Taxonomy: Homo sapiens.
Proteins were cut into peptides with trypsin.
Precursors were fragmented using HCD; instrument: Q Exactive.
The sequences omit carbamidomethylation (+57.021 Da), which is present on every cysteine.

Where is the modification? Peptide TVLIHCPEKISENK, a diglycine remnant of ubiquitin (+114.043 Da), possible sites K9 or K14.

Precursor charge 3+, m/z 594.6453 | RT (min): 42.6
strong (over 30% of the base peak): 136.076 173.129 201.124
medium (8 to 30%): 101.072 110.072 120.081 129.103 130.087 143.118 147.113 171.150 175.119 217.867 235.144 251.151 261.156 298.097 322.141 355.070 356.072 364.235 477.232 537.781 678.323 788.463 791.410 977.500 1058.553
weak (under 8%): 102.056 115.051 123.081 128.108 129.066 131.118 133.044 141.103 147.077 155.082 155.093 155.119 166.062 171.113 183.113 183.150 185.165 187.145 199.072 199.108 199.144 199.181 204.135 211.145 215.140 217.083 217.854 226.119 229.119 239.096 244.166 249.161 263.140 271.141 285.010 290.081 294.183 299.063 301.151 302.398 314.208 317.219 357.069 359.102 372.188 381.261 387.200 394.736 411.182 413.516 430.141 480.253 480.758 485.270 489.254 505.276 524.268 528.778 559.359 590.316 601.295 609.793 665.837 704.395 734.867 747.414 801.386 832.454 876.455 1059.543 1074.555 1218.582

The evidence from y_1 at 147.113, y_4 at 477.232 and y_5 at 590.316 fits K9 and not K14. TVLIHCPEK(gg)ISENK, with K9 as the site.

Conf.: 0.99
Ion assignments: a_2 173.129; b_2 201.124; imm H 110.072; y_1-18 129.103; y_10(2+) 678.323; y_1 147.113; LIH internal 364.235; y_8 1058.553; y_2 261.156; y_1-17 130.087; y_12(2+) 791.410; y_4 477.232; y_5 590.316; y_9 1218.582; imm C(cam) 133.044; LIHC internal 524.268; y_9(2+) 609.793; y_6 832.454; IHC internal 411.182; y_11(2+) 734.867; b_3 314.208; imm E 102.056; EK(gg)I internal 485.270; y_3-18 372.188; b_2-18 183.113